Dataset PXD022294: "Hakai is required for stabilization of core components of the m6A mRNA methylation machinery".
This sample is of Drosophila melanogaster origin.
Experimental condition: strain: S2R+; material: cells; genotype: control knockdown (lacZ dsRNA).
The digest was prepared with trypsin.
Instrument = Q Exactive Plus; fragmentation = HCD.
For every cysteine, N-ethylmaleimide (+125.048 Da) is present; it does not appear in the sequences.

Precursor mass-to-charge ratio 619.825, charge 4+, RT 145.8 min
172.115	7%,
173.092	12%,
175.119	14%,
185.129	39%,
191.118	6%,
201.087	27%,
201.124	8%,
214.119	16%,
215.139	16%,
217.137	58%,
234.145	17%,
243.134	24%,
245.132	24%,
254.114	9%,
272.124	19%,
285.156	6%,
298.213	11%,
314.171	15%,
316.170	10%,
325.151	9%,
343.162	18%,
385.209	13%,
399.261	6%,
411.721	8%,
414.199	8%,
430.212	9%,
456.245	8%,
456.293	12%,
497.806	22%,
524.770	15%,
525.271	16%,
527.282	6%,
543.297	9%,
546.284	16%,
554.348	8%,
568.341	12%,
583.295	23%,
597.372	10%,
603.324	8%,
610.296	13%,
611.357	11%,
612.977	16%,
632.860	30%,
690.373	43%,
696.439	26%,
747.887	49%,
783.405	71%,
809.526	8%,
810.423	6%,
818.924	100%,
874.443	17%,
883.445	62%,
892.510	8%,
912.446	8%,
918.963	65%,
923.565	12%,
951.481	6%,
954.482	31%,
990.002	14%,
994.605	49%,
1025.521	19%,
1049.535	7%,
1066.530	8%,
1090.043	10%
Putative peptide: LAIEAAAAEAADDESHPTGIVLRR
Reliability: 0.50
Next best: LALEAAAAEAADDESHPTGIVLRR (0.50)
Peaks accounted for for the first candidate:
173.092: int. EA-CO
175.119: y1
185.129: b2
201.087: int. EA
214.119: int. AAA
215.139: int. IE-CO
243.134: int. IE
254.114: int. EAA-H2O
272.124: int. EAA
285.156: int. AAAA
298.213: b3
314.171: int. AIE
343.162: int. EAAA
385.209: int. AIEA
456.293: y8 2+
546.284: y15 3+
568.341: y10 2+
612.977: y17 3+
632.860: y11 2+
690.373: y12 2+
747.887: y13 2+
783.405: y14 2+
818.924: y15 2+
874.443: y16-H2O 2+
883.445: y16 2+
918.963: y17 2+
954.482: y18 2+
990.002: y19 2+
1025.521: y20 2+
1090.043: y21 2+
Looks chimeric with: MIANIVHLISK (2+), giving y2 234.145, b2 245.132, b3 316.170, b4 430.212, b5 543.297, y5 597.372, y6 696.439, y7 809.526, b8 892.510, y8 923.565, y9 994.605